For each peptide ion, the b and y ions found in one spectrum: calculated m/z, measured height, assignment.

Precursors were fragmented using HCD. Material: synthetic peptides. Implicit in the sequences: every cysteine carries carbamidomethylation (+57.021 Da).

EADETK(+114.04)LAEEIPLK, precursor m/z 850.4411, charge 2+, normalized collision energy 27
1. [147.113,90] y1
2. [201.087,20] b2
3. [260.197,30] y2
4. [316.114,40] b3
5. [357.250,999] y3
6. [445.157,50] b4
7. [470.334,150] y4
8. [546.204,40] b5
9. [577.843,50] y9(2+)
10. [599.376,80] y5
11. [628.366,80] y10(2+)
12. [692.888,30] y11(2+)
13. [728.419,200] y6
14. [750.401,130] y12(2+)
15. [785.920,30] y13(2+)
16. [788.342,60] b6
17. [799.456,430] y7
18. [901.426,120] b7
19. [912.540,380] y8
20. [972.463,60] b8
21. [1101.506,40] b9
22. [1154.678,210] y9
23. [1230.548,70] b10
24. [1255.726,180] y10
25. [1343.633,200] b11
26. [1384.768,40] y11

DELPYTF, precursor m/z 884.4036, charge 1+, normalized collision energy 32
1. [166.086,120] y1
2. [245.077,859] b2
3. [267.134,749] y2
4. [358.161,230] b3
5. [430.197,180] y3
6. [455.214,170] b4
7. [527.250,999] y4
8. [640.334,120] y5
9. [719.325,50] b6

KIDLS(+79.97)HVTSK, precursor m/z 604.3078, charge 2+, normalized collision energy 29
1. [147.113,428] y1
2. [234.145,738] y2
3. [242.186,262] b2
4. [335.193,999] y3
5. [357.213,452] b3
6. [434.261,214] y4
7. [437.215,48] b7(2+)
8. [470.297,167] b4
9. [483.718,95] y8(2+)
10. [487.739,48] b8(2+)
11. [540.260,143] y9(2+)
12. [571.320,357] y5
13. [738.318,190] y6
14. [851.402,190] y7
15. [873.423,190] b7
16. [966.429,642] y8
17. [974.471,119] b8
18. [1061.503,71] b9
19. [1079.513,238] y9

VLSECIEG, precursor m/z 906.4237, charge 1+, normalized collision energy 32
1. [205.082,70] y2
2. [213.160,999] b2
3. [300.192,509] b3
4. [318.166,110] y3
5. [429.234,500] b4
6. [478.197,330] y4
7. [589.265,729] b5
8. [702.349,130] b6
9. [831.392,50] b7

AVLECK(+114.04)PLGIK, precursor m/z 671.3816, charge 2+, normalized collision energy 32
1. [147.113,210] y1
2. [171.113,569] b2
3. [260.197,60] y2
4. [284.197,200] b3
5. [317.218,230] y3
6. [385.250,40] y6(2+)
7. [413.239,70] b4
8. [430.302,30] y4
9. [465.265,250] y7(2+)
10. [527.355,999] y5
11. [529.787,120] y8(2+)
12. [573.270,20] b5
13. [586.329,370] y9(2+)
14. [635.863,40] y10(2+)
15. [769.493,280] y6
16. [815.408,30] b6
17. [912.461,100] b7
18. [929.524,679] y7
19. [1025.545,90] b8
20. [1058.566,669] y8
21. [1082.566,10] b9
22. [1171.650,509] y9
23. [1195.650,20] b10

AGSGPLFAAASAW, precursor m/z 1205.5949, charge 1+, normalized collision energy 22
1. [434.203,21] y4
2. [483.256,62] b6
3. [505.241,21] y5
4. [576.278,134] y6
5. [630.325,453] b7
6. [701.362,659] b8
7. [723.346,206] y7
8. [772.399,679] b9
9. [836.430,10] y8
10. [843.436,999] b10
11. [930.468,659] b11
12. [933.483,113] y9
13. [990.504,124] y10
14. [1001.505,989] b12
15. [1077.536,51] y11
16. [1134.558,21] y12

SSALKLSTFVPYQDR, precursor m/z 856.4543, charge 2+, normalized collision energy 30
1. [175.119,310] y1
2. [246.108,480] b3
3. [359.193,290] b4
4. [487.287,100] b5
5. [600.372,370] b6
6. [677.362,160] y11(2+)
7. [678.321,789] y5
8. [687.404,100] b7
9. [733.904,40] y12(2+)
10. [777.389,280] y6
11. [924.457,240] y7
12. [1025.505,360] y8
13. [1034.588,140] b10
14. [1112.537,999] y9
15. [1225.621,769] y10
16. [1353.716,190] y11